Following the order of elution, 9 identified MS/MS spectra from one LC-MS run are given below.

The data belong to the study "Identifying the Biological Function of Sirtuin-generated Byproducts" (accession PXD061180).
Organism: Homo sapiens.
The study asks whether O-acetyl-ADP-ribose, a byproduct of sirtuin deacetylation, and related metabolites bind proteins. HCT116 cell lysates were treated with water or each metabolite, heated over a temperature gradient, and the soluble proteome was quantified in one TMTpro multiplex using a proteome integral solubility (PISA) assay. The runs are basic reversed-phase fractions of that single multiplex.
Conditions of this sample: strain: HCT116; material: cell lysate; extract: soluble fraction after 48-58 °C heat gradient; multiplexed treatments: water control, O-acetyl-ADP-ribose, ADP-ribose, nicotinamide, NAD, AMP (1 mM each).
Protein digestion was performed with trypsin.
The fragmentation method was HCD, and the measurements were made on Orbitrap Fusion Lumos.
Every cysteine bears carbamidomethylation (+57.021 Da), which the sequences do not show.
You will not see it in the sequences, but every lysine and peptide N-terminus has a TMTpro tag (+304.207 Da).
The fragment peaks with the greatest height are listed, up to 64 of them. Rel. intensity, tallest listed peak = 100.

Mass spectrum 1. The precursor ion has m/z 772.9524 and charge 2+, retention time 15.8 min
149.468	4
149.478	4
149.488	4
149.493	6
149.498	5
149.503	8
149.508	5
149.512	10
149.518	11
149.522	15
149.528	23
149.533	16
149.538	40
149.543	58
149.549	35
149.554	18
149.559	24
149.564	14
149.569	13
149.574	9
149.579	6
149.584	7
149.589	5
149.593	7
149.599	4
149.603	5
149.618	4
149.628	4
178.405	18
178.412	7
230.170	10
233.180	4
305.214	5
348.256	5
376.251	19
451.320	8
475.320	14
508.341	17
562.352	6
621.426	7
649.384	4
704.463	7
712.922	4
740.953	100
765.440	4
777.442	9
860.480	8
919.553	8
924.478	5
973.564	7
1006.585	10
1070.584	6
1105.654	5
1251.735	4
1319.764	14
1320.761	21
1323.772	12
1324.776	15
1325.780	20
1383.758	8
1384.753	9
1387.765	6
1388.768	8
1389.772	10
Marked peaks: 305.214 whole tag; 348.256 a1; 376.251 b1; 451.320 y1; 475.320 b2; 508.341 y2; 562.352 b3; 621.426 y3; 649.384 b4; 704.463 y4-CH4SO; 740.953 precursor-CH4SO 2+; 777.442 b5; 860.480 b6-CH4SO; 919.553 y6-CH4SO; 924.478 b6; 973.564 b7-CH4SO; 1006.585 y7-CH4SO; 1070.584 y7; 1105.654 y8-CH4SO
Interpretation: AVSSQM[Oxidation]IGK [strong]
Chemical formula: C54[13C]14H119N13[15N]4O20S

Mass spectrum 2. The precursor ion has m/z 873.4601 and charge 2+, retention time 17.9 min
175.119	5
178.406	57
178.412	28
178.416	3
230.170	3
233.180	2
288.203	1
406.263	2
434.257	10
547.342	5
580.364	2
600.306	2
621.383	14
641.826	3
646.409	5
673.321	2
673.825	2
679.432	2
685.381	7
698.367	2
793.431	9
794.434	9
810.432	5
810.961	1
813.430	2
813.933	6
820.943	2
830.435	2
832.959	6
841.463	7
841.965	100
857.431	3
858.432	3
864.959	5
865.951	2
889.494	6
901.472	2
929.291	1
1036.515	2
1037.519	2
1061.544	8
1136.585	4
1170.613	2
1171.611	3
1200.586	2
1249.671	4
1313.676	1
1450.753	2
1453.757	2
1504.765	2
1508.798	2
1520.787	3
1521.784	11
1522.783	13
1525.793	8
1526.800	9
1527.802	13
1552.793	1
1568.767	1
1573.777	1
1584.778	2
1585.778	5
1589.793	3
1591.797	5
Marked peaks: 175.119 y1; 288.203 y2; 406.263 a1; 434.257 b1; 547.342 b2; 621.383 y5-CH4SO; 646.409 b3; 673.321 b9 2+; 673.825 b9 2+ isotope; 685.381 y5; 793.431 y7-CH4SO; 841.463 precursor-CH4SO 2+; 857.431 y7; 889.494 b5; 1036.515 y9-CH4SO; 1061.544 b7
Interpretation: EIVQDGDHM[Oxidation]IIR [strong]
Chemical formula: C68[13C]7H125N19[15N]2O24S

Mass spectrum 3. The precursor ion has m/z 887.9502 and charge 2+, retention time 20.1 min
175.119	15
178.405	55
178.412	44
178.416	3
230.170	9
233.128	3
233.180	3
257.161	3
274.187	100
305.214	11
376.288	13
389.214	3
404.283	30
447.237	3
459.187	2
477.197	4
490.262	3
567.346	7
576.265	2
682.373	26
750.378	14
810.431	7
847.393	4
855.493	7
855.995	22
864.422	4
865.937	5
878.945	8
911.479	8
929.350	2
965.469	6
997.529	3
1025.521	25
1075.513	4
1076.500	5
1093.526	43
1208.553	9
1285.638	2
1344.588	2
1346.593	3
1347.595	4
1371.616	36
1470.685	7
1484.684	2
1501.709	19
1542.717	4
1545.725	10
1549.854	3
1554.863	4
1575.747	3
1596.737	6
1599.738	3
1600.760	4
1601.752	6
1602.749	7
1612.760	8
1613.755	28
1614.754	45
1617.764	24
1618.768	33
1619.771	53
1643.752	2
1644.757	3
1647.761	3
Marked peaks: 175.119 y1; 257.161 y2-NH3; 274.187 y2; 305.214 whole tag; 376.288 a1; 389.214 y3; 404.283 b1; 477.197 internal PYTD; 490.262 y4; 567.346 b2; 576.265 internal PYTDV; 682.373 b3; 750.378 y6; 810.431 b4; 847.393 y7-NH3; 864.422 y7; 878.945 precursor-H2O 2+; 911.479 b5; 965.469 y8; 997.529 a6; 1025.521 b6; 1075.513 y9-H2O; 1076.500 y9-NH3; 1093.526 y9; 1208.553 y10; 1285.638 b8; 1371.616 y11; 1484.684 b10-NH3; 1501.709 b10
Interpretation: VYDQTNPYTDVR [very strong]
Chemical formula: C72[13C]7H120N18[15N]2O26

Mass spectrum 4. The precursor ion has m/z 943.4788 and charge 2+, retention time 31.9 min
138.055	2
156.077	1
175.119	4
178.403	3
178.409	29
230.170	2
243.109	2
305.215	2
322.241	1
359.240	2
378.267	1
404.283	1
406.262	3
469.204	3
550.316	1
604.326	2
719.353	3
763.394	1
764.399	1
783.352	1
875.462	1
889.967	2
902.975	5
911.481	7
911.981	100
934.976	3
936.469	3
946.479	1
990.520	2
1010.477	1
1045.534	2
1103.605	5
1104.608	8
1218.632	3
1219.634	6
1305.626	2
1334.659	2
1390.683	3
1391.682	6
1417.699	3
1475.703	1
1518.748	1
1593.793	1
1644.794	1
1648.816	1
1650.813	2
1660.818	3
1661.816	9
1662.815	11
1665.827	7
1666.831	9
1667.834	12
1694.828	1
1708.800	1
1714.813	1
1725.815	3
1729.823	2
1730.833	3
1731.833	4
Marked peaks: 175.119 y1; 305.215 whole tag; 359.240 y3; 378.267 a1; 406.262 b1; 604.326 b3-CH4SO; 719.353 b4-CH4SO; 763.394 y7; 783.352 b4; 911.481 precursor-CH4SO 2+; 946.479 b6-CH4SO; 990.520 y9; 1010.477 b6; 1103.605 y10; 1218.632 y11
Interpretation: TM[Oxidation]DDLNLSTSEALR [strong]
Chemical formula: C71[13C]7H133N19[15N]2O30S

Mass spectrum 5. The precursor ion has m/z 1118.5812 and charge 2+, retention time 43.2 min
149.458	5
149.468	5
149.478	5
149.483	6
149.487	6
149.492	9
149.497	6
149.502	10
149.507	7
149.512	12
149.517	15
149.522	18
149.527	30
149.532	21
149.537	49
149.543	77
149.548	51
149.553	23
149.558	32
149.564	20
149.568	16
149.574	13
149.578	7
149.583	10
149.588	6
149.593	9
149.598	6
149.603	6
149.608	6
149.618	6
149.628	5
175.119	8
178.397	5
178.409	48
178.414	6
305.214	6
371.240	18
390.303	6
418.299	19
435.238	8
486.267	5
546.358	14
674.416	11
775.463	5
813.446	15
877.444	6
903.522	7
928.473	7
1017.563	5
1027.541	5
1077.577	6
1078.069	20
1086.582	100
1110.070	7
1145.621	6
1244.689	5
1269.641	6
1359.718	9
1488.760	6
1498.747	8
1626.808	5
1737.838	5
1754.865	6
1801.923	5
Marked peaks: 175.119 y1; 305.214 whole tag; 371.240 y3-CH4SO; 390.303 a1; 418.299 b1; 435.238 y3; 486.267 y4-CH4SO; 546.358 b2; 674.416 b3; 775.463 b4; 813.446 y7-CH4SO; 877.444 y7; 903.522 b5; 928.473 y8-CH4SO; 1017.563 b6; 1027.541 y9-CH4SO; 1086.582 precursor-CH4SO 2+; 1110.070 precursor-NH3 2+; 1145.621 b7; 1244.689 b8; 1269.641 y11-CH4SO; 1359.718 b9; 1488.760 b10; 1498.747 y13-CH4SO; 1626.808 y14-CH4SO; 1754.865 y15-CH4SO; 1801.923 b13
Interpretation: LQQTQNQVDEVVDIM[Oxidation]R [strong]
Chemical formula: C87[13C]7H159N25[15N]2O33S

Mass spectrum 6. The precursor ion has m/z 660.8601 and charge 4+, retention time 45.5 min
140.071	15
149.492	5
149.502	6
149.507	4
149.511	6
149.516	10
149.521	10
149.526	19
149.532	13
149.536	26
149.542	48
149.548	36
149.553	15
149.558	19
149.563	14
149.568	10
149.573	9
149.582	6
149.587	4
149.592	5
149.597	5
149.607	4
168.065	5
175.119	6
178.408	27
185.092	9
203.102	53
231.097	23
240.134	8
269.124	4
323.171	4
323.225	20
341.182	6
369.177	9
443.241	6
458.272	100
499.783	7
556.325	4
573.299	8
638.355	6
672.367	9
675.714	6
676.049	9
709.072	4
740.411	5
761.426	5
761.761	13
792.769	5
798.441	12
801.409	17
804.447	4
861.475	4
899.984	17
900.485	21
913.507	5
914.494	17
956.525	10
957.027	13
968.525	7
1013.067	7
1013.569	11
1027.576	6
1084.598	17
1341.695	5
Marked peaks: 175.119 y1; 458.272 y4; 573.299 y5; 672.367 y6; 801.409 y7; 914.494 y8; 1027.576 y9; 1084.598 y10
Interpretation: TEQGTVLIGSEHGLIEVDPVSR [strong]
Chemical formula: C108[13C]7H191N29[15N]2O39

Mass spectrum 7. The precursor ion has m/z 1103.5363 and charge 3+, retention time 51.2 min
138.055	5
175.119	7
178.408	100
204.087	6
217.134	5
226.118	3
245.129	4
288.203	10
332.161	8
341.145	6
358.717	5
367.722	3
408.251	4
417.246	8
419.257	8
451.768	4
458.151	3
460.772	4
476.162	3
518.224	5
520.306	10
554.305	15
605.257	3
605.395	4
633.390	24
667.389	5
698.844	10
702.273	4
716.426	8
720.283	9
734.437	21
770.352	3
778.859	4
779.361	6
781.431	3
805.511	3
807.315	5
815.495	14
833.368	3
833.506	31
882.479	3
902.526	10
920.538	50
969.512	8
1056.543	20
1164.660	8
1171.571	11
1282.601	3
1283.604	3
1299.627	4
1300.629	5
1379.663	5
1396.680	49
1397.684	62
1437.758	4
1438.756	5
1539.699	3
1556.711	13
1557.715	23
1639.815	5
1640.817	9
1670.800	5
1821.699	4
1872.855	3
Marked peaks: 175.119 y1; 217.134 internal PF-CO; 226.118 internal PQ; 245.129 internal PF; 288.203 y2; 332.161 internal SPF; 341.145 internal PQD; 417.246 y3; 419.257 b1; 518.224 internal PFSGE; 520.306 b2; 554.305 y4; 605.257 internal PFSGES; 605.395 a3; 633.390 b3; 667.389 y5; 698.844 y12 2+; 716.426 b4-H2O; 734.437 b4; 770.352 y13-NH3 2+; 778.859 y13 2+; 779.361 y13 2+ isotope; 781.431 y6; 805.511 a5; 815.495 b5-H2O; 833.506 b5; 882.479 y7; 902.526 b6-H2O; 920.538 b6; 969.512 y8; 1056.543 y9; 1164.660 b8; 1171.571 y10; 1282.601 y11-NH3; 1283.604 y11-NH3 isotope; 1299.627 y11; 1300.629 y11 isotope; 1379.663 y12-NH3; 1396.680 y12; 1397.684 y12 isotope; 1437.758 b11; 1438.756 b11 isotope; 1539.699 y13-NH3; 1556.711 y13; 1557.715 y13 isotope; 1639.815 b13; 1640.817 b13 isotope
Interpretation: NTITVSPFSGESDICPQDSSTNIHELR [very strong]
Chemical formula: C133[13C]7H223N37[15N]2O51S

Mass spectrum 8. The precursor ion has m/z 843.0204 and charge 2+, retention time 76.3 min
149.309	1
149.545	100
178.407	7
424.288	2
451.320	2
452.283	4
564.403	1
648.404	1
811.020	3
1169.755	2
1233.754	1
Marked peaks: 424.288 a1; 451.320 y1; 452.283 b1; 564.403 y2; 648.404 b3; 811.020 precursor-CH4SO 2+; 1169.755 y9-CH4SO; 1233.754 y9
Interpretation: FPVVAM[Oxidation]GVLK [strong]
Chemical formula: C67[13C]14H135N13[15N]4O18S

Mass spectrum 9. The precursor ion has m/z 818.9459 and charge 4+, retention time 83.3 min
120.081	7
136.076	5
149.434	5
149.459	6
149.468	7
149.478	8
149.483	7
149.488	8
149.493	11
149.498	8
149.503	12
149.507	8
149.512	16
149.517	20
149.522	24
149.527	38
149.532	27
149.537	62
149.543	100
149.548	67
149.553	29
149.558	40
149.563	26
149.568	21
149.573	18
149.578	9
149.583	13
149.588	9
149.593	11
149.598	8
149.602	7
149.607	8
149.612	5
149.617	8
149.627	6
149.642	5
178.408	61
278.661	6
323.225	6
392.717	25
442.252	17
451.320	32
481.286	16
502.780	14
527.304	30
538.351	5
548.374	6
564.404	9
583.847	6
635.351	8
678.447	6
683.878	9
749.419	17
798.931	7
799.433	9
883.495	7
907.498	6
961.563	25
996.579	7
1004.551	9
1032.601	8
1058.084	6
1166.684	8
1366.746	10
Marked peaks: 278.661 b2 2+; 392.717 b4 2+; 442.252 b5 2+; 451.320 y1; 481.286 y6 2+; 527.304 b7 2+; 564.404 y2; 583.847 b8 2+; 678.447 y3; 798.931 b12 2+; 799.433 b12 2+ isotope; 883.495 b5; 961.563 y6; 996.579 b6; 1032.601 y7; 1166.684 b8
Interpretation: HNVEVLGILSDDVETDTVAPGENLK [very strong]
Chemical formula: C130[13C]14H236N32[15N]4O49